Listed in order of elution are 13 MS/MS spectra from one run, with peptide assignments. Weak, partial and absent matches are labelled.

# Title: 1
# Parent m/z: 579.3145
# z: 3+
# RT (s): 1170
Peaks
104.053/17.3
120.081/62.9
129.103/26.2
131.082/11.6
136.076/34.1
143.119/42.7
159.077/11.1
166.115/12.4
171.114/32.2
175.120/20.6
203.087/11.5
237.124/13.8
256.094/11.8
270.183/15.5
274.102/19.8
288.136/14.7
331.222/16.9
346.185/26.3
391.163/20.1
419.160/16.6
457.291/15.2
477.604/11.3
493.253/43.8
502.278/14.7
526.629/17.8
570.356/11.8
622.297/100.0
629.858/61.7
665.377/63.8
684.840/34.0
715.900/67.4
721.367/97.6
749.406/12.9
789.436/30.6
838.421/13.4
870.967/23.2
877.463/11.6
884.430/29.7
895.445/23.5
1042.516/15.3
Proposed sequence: GTFTAVGVKAPGFGDRR [90%]
PTMs: none | Calculated monoisotopic mass: 1734.9166 Da | Mass error: +2.9 ppm | Explained intensity: 37% | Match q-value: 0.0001
Peak annotations:
120.081 → Imm-F
131.082 → a2+
159.077 → b2+
166.115 → y2++
175.120 → y1+
288.136 → b3-H2O+
331.222 → y2+
477.604 → y14+++
502.278 → y9++
526.629 → y15+++
629.858 → y12++
665.377 → y13++
715.900 → y14++
789.436 → y15++
Probably co-isolated: GDTYVEFGGGR, 2+, precursor 579.27. Ions: b3+ 274.102, y4+ 346.185, y5+ 493.253, y6+ 622.297, y7+ 721.367, y8+ 884.430

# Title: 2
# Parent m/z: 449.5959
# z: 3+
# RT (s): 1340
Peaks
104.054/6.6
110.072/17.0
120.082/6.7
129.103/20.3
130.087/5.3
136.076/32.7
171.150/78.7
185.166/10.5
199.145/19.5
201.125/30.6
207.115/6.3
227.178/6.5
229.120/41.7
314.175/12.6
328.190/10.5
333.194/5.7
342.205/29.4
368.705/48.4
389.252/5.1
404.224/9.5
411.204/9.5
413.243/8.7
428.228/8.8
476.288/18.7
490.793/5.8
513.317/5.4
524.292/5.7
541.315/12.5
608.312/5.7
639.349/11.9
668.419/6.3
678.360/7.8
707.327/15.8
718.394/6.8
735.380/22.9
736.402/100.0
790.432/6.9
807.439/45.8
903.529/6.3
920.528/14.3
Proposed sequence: VVDLLAPYSKGGK [99%]
PTMs: none | Calculated monoisotopic mass: 1345.7606 Da | Mass error: +3.9 ppm | Explained intensity: 76% | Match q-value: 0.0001
Peak annotations:
129.103 → y1-H2O+
130.087 → y1-NH3+
136.076 → Imm-Y
171.150 → a2+
199.145 → b2+
201.125 → int(DL-CO)
227.178 → int(LL)
229.120 → int(DL)
314.175 → b3+
328.190 → int(VDL)
342.205 → int(DLL)
368.705 → y7++
389.252 → y4+
404.224 → y8++
413.243 → int(DLLA)
476.288 → y5+
639.349 → y6+
718.394 → y7-H2O+
736.402 → y7+
807.439 → y8+
920.528 → y9+

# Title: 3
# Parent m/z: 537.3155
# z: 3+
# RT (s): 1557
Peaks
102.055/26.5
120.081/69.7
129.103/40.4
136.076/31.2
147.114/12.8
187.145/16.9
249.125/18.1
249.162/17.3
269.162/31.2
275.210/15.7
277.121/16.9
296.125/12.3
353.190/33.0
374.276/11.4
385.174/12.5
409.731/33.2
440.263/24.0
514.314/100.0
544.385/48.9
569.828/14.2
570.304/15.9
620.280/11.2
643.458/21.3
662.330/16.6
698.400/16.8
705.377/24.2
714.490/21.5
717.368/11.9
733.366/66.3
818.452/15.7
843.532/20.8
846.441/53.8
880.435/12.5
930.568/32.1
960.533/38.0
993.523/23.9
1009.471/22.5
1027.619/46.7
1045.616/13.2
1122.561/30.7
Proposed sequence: TLGRFQLSGIPPAPR [90%]
PTMs: none | Calculated monoisotopic mass: 1608.9100 Da | Mass error: +9.1 ppm | Explained intensity: 18% | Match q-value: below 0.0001
Peak annotations:
120.081 → Imm-F
187.145 → a2+
269.162 → y5++
440.263 → y4+
698.400 → y13++
960.533 → b9+
Probably co-isolated: LYDRNALFEPSEAVGIVKK, 4+, precursor 538.05. Ions: y1+ 147.114, y2+ 275.210, y3+ 374.276, y5+ 544.385, b5+ 662.330, y7+ 714.490, b6+ 733.366, y8+ 843.532, b7+ 846.441, y9+ 930.568, y10+ 1027.619, b9+ 1122.561

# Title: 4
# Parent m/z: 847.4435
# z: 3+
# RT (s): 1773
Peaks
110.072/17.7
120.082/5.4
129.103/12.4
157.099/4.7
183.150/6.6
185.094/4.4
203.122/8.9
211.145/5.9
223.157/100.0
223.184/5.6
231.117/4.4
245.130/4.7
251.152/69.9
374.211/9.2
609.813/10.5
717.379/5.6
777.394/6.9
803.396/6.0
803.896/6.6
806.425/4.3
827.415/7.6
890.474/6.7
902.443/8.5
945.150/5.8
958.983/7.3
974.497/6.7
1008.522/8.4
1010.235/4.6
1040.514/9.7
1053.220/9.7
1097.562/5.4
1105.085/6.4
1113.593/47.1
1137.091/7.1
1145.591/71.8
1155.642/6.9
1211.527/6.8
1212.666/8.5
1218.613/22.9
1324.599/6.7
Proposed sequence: HIPIYLTEDM[+15.9949]VGHKLGEFAPTR [90%]
PTMs: oxidation on M10 | Calculated monoisotopic mass: 2539.2893 Da | Mass error: +7.6 ppm | Explained intensity: 75% | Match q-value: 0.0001
Peak annotations:
110.072 → Imm-H
120.082 → Imm-F
129.103 → int(VG-CO)
157.099 → int(VG)
183.150 → int(IP-CO)
211.145 → int(IP)
223.157 → a2+
251.152 → b2+
374.211 → int(PIY)
777.394 → y7+
890.474 → y8+
902.443 → y16++
958.983 → y17++
1008.522 → y18-CH4SO++
1040.514 → y18++
1113.593 → y20-CH4SO++
1137.091 → y20-NH3++
1145.591 → y20++
1155.642 → y10+
1212.666 → y11+
Probably co-isolated: M[+15.9949]VHTPWNEEAIPFQEAAEIGTR, 3+, precursor 848.07. Ions: y9+ 974.497, b10+ 1211.527, y11+ 1218.613, b11+ 1324.599

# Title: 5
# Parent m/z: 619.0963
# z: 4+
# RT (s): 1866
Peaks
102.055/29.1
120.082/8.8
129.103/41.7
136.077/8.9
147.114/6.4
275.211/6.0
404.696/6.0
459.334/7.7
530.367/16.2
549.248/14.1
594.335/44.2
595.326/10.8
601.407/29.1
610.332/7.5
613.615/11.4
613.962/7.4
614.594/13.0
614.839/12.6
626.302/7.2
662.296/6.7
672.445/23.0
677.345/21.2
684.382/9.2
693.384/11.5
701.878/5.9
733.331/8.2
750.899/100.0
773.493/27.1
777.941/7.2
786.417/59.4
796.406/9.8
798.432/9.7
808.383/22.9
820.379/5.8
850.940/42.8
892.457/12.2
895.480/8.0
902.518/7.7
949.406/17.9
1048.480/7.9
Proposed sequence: TAIRRFEEALPTDAETAAAALKK [99%]
PTMs: none | Calculated monoisotopic mass: 2472.3336 Da | Mass error: +9.1 ppm | Explained intensity: 72% | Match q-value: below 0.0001
Peak annotations:
102.055 → Imm-E
120.082 → Imm-F
129.103 → y1-H2O+
147.114 → y1+
275.211 → y2+
459.334 → y4+
530.367 → y5+
594.335 → b10++
595.326 → y12++
601.407 → y6+
614.594 → parent-H2O++++
614.839 → parent-NH3++++
672.445 → y7+
684.382 → b12-H2O++
693.384 → b12++
750.899 → b13++
773.493 → y8+
786.417 → b14++
850.940 → b15++
892.457 → b16-H2O++
Probably co-isolated: RQDDFASEVMKEMNR, 3+, precursor 619.29. Ions: y4+ 549.248, b5+ 662.296, y5+ 677.345, b6+ 733.331, y6+ 808.383, b8+ 949.406, b9+ 1048.480

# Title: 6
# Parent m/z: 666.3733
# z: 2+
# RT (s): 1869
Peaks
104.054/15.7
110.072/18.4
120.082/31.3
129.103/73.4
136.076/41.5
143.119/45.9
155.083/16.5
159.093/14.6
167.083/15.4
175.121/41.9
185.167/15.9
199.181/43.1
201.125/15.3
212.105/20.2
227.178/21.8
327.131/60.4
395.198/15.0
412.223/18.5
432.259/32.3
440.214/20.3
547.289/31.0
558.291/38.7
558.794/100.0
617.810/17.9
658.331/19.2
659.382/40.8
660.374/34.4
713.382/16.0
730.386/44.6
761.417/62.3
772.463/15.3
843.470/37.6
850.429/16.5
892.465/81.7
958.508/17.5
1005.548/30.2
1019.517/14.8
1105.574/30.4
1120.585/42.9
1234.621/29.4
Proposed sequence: IIFDIGGGIQNGK [90%]
PTMs: none | Calculated monoisotopic mass: 1330.7245 Da | Mass error: +5.7 ppm | Explained intensity: 26% | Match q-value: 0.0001
Peak annotations:
120.082 → Imm-F
129.103 → y1-H2O+
199.181 → a2+
227.178 → b2+
659.382 → b6+
730.386 → y8+
843.470 → y9+
958.508 → y10+
1105.574 → y11+

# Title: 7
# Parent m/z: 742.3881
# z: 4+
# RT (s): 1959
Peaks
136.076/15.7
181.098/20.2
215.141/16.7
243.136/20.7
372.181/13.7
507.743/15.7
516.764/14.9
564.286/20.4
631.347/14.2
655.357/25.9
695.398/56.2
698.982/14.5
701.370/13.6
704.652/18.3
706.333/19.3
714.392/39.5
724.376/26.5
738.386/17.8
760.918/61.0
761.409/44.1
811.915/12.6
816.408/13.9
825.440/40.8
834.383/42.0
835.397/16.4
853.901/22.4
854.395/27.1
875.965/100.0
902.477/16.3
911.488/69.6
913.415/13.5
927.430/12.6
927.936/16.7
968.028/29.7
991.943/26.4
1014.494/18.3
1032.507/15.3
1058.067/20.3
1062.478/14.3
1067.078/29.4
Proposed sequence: MPSAVGYQPTLATEMGTLQERITSTRK [90%]
PTMs: none | Calculated monoisotopic mass: 2965.5001 Da | Mass error: +7.8 ppm | Explained intensity: 49% | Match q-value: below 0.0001
Peak annotations:
136.076 → Imm-Y
215.141 → int(TL)
695.398 → y12++
706.333 → b7+
760.918 → y13++
825.440 → y14++
834.383 → b8+
875.965 → y15++
902.477 → y16-H2O++
911.488 → y16++
968.028 → y17++
1058.067 → y19-H2O++
1067.078 → y19++
Probably co-isolated: IEEFHQEIHDMDEHLFR, 3+, precursor 742.35. Ions: b2+ 243.136, b3+ 372.181, y6+ 816.408, b7+ 913.415, y8+ 1062.478

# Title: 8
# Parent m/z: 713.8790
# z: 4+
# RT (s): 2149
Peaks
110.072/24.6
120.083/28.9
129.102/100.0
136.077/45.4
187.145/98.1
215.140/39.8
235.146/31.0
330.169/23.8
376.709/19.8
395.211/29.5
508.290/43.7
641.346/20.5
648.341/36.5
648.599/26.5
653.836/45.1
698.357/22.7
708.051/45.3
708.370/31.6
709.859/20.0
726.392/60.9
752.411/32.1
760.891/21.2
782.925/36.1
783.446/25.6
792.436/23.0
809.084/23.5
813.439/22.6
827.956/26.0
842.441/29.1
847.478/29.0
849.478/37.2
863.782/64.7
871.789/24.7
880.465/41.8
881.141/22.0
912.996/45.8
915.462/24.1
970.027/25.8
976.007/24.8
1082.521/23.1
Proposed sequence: TLDVGGDKELPYLGLAKESNPFLGYR [90%]
PTMs: none | Calculated monoisotopic mass: 2851.4756 Da | Mass error: +4.0 ppm | Explained intensity: 43% | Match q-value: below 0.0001
Peak annotations:
120.083 → Imm-F
136.077 → Imm-Y
187.145 → a2+
215.140 → b2+
330.169 → b3+
376.709 → y6++
395.211 → y3+
508.290 → y4+
641.346 → y11++
726.392 → y13++
752.411 → y6+
782.925 → y14++
813.439 → b16-NH3++
912.996 → y16++
915.462 → b9+
1082.521 → y9+

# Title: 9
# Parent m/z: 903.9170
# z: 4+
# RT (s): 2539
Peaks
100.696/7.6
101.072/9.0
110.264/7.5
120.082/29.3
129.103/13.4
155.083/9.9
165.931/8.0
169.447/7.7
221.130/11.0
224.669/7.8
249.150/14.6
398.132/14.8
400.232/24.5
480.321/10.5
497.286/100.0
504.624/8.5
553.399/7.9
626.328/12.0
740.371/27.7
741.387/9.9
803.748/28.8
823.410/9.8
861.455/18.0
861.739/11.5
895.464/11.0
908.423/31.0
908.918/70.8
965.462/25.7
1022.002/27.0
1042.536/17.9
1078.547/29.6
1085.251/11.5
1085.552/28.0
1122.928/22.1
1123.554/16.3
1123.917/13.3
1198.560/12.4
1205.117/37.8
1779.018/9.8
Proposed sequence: EGNDLWNEMKESGVIDKMSM[+15.9949]VFGQMNEPPGAR [20%]; else EGNDLWNEMKESGVIDKMSMVFGQM[+15.9949]NEPPGAR [20%]; else EGNDLWNEMKESGVIDKM[+15.9949]SMVFGQMNEPPGAR [15%]
Peak annotations under the best match:
101.072 → Imm-Q
120.082 → Imm-F
398.132 → b4-H2O+
400.232 → y4+
497.286 → y5+
626.328 → y6+
740.371 → y7+
1198.560 → y22++

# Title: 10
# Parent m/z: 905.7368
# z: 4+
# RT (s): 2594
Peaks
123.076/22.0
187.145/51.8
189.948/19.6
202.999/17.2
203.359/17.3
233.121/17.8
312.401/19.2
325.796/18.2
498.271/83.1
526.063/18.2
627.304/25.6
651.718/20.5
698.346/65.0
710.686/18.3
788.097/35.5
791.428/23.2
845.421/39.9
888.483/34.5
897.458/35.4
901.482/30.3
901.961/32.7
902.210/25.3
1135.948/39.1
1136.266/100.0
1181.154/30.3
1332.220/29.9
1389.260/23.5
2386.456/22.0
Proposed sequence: TLGDFQRLPLTSKEDLRLNYPFGLFAEPPER [60%]
Peak annotations:
187.145 → a2+
498.271 → y4+
627.304 → y5+
698.346 → y6+
845.421 → y7+
901.482 → parent-NH3++++
1135.948 → y29+++
1181.154 → b20++

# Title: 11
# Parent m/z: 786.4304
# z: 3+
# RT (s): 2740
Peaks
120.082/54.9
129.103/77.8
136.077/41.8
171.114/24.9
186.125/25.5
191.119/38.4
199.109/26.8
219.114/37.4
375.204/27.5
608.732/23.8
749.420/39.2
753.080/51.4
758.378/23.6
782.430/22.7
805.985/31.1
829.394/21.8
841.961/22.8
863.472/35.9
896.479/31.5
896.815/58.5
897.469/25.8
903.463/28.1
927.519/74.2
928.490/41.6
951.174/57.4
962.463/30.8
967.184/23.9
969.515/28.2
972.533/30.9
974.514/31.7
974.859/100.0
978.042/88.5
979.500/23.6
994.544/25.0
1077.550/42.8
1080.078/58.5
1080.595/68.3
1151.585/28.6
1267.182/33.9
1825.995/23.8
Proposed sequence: TPGFTGADLANLVNEAALLSARR [90%]
PTMs: none | Calculated monoisotopic mass: 2356.2499 Da | Mass error: +8.2 ppm | Explained intensity: 29% | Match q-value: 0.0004
Peak annotations:
120.082 → Imm-F
171.114 → a2+
199.109 → b2+
749.420 → y14++
805.985 → y15++
863.472 → y16++
927.519 → y18++
969.515 → y19-NH3++
978.042 → y19++
1080.078 → y21++

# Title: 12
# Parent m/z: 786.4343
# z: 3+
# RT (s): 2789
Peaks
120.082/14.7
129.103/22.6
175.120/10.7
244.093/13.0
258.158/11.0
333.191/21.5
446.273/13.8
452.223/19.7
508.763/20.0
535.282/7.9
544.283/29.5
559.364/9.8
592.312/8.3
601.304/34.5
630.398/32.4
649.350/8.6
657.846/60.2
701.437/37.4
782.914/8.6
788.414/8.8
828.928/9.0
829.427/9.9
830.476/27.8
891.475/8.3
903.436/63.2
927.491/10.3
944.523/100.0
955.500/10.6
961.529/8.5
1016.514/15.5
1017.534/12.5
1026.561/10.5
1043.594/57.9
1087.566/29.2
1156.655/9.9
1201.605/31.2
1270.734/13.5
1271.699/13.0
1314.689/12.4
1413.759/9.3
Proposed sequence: RTPGFTGADLANLVNEAALLSAR [90%]
PTMs: none | Calculated monoisotopic mass: 2356.2499 Da | Mass error: +13.2 ppm | Explained intensity: 88% | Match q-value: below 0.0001
Peak annotations:
120.082 → Imm-F
175.120 → y1+
244.093 → int(NE)
258.158 → b2+
333.191 → y3+
446.273 → y4+
452.223 → b9++
508.763 → b10++
535.282 → b11-H2O++
544.283 → b11++
559.364 → y5+
601.304 → b12++
630.398 → y6+
657.846 → b13++
701.437 → y7+
788.414 → b8+
828.928 → b16++
829.427 → b16++ isotope
830.476 → y8+
891.475 → y18-NH3++
903.436 → b9+
927.491 → y9-NH3+
944.523 → y9+
1016.514 → b10+
1026.561 → y10-NH3+
1043.594 → y10+
1087.566 → b11+
1201.605 → b12+
1270.734 → y12+
1314.689 → b13+
1413.759 → b14+

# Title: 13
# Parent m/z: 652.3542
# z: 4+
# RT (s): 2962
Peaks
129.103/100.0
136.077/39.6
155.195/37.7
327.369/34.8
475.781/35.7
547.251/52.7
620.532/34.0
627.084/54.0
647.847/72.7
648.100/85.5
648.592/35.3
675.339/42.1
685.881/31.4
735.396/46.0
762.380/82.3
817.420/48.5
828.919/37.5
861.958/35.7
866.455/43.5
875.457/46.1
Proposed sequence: TGSIKPHTKFSGEVYVLSKEEGGR [90%]
PTMs: none | Calculated monoisotopic mass: 2605.3500 Da | Mass error: +14.4 ppm | Explained intensity: 64% | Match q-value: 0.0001
Peak annotations:
136.077 → Imm-Y
475.781 → b9++
547.251 → y5+
627.084 → y23++++
647.847 → parent-H2O++++
648.100 → parent-NH3++++
675.339 → y6+
735.396 → b14++
762.380 → y7+
828.919 → y15++
866.455 → b16++
875.457 → y8+

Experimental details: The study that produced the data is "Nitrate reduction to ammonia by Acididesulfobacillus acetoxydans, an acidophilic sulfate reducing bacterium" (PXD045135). Origin (species): Acididesulfobacillus acetoxydans. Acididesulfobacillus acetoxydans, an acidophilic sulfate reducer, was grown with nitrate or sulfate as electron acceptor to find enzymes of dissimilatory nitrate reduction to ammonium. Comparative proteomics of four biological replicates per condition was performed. The sample: strain: DSM 29876; material: cells; medium: anoxic basal medium with glycerol and yeast extract; time: mid-exponential phase; treatment: sulfate as electron acceptor (20 mM sulfate). Digestion: trypsin. Precursors were fragmented using HCD; instrument: Orbitrap Exploris 480.